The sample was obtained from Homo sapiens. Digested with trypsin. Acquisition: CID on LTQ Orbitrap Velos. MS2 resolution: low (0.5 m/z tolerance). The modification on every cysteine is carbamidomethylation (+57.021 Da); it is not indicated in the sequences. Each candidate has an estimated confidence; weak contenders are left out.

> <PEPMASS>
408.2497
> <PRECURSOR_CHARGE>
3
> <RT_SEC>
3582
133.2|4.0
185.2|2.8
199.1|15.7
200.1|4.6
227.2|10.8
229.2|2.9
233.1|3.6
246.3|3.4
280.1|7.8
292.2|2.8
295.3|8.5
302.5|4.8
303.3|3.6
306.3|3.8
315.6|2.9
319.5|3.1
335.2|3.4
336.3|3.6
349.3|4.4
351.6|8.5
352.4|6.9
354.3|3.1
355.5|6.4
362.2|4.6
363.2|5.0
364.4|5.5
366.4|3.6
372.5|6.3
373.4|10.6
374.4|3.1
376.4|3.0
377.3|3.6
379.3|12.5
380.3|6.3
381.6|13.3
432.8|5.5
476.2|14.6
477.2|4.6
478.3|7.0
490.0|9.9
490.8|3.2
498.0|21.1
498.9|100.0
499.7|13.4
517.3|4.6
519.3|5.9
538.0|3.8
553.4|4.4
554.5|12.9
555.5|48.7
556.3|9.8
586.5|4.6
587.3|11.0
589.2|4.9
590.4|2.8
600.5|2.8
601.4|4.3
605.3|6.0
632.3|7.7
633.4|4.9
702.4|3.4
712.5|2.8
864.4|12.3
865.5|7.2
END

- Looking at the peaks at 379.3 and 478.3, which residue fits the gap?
  gap=99.0; residue=valine (V); residue mass=99.1

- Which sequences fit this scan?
  LLK[+4.0251]PECVLDK[+4.0251]
Match confidence: very high

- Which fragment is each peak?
  199.1  a2
227.2  b2
373.4  b6++
379.3  y3
432.8  y7++
478.3  y4
490.0  y8-H2O++
498.9  y8++
555.5  y9++
864.4  y7
865.5  y7 iso1